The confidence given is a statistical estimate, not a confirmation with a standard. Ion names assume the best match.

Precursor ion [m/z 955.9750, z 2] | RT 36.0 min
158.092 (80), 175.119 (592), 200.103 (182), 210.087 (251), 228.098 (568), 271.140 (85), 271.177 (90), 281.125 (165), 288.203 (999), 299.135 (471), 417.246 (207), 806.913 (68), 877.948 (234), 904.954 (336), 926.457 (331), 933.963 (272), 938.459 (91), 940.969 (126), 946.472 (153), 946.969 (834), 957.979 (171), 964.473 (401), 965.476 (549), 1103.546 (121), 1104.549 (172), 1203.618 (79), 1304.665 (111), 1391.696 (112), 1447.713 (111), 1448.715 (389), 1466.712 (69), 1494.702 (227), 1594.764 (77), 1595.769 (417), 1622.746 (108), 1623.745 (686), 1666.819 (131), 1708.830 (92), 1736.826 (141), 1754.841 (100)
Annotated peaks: none
Sequences that fit: unassigned
Neutral mass: 1909.935 Da

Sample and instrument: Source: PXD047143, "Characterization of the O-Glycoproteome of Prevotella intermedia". Sampled organism(s): Prevotella intermedia ATCC 25611 = DSM 20706. The sample: strain: ATCC 25611. Protein cleavage by trypsin. The instrument was Orbitrap Fusion Lumos.